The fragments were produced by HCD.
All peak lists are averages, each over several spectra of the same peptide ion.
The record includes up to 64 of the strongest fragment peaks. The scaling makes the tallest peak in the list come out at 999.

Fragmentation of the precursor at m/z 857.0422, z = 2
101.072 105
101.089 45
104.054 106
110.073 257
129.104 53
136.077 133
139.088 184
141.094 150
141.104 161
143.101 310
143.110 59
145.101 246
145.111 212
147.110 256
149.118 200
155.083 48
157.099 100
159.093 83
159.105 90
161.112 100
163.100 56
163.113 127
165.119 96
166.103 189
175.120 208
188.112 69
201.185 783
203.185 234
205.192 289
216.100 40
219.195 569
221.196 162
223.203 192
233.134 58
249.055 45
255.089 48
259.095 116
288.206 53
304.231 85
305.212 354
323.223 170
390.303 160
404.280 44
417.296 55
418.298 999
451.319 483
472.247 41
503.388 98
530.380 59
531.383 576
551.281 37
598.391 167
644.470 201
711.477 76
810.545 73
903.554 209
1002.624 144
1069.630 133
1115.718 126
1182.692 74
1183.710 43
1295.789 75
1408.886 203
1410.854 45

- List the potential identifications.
  [+304.2054]-LLISGDVIFK[+304.2054]
Confidence: 0.99

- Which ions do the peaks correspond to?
  305.212 whole tag, 390.303 a1, 418.298 b1, 451.319 y1, 503.388 a2, 531.383 b2, 598.391 y2, 644.470 b3, 711.477 y3, 810.545 y4, 903.554 b6, 1002.624 b7, 1069.630 y7, 1115.718 b8, 1295.789 y9

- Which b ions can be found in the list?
  b1, b2, b3, b6, b7 and b8.

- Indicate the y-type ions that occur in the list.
  y1, y2, y3, y4, y7 and y9.

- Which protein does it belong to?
  Hydroxyacylglutathione hydrolase GloC (gloC, P75849), residues 146 to 155.